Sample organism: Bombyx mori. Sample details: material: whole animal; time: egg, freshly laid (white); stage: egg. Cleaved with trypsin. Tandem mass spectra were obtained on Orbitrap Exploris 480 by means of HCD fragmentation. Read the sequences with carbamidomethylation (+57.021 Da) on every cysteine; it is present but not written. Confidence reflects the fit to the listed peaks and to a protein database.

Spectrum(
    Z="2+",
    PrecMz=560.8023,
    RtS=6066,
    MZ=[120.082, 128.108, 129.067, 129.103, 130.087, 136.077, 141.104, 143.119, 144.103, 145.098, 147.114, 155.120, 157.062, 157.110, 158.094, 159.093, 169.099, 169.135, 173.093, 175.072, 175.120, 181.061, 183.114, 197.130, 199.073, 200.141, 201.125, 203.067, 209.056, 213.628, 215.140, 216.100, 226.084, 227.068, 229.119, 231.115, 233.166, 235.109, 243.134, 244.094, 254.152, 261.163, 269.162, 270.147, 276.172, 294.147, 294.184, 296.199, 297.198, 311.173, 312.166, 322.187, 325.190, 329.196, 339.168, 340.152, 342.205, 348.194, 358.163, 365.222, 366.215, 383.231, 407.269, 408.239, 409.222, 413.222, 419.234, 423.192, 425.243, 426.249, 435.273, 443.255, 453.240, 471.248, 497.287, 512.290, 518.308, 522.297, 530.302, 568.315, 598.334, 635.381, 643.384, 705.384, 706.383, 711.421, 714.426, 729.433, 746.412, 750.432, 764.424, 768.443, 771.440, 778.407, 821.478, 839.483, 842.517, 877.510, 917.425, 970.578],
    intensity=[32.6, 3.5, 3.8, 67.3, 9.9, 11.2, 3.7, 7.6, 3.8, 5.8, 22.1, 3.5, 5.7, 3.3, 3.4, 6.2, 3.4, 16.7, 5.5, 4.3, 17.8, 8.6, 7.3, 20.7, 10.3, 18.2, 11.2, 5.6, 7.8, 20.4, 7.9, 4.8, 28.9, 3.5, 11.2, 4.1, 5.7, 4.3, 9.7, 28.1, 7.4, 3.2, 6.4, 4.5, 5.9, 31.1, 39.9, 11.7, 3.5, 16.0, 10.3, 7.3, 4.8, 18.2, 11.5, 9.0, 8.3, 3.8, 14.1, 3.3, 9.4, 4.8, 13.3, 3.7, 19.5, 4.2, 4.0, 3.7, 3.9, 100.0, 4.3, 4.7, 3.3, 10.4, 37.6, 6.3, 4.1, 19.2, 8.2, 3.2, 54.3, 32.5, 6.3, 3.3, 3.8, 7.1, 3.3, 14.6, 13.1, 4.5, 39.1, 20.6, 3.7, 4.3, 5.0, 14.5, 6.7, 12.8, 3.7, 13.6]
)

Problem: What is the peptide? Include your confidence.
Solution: ENIELDIFK (confidence 99%)

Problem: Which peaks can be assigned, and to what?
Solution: y1 +K (147.114), y2 +F (294.184), y3 +I (407.269), y4 +D (522.297), y5 +L (635.381), y6 +E (764.424), y7 +I (877.510), b2 +EN (244.094), y1-H2O (129.103), y1-NH3 (130.087), y2-H2O (276.172), y6-H2O (746.412), b2-H2O (226.084), b2-NH3 (227.068), b3-H2O (339.168), b3-NH3 (340.152), a2 (216.100), int(LDI) (342.205), int(ELD) (358.163), int(IELD) (471.248), immonium F (120.082)
Probable second peptide in the scan: AKPVVSFIAGLTAPPGR, 3+, precursor 561.00. Ions: y1 (175.120), b2 (200.141), y3 (329.196), y4 (426.249), y5 (497.287), y6 (598.334), y7 (711.421), b7 (729.433), y8 (768.443), y9 (839.483), b8 (842.517), b10 (970.578)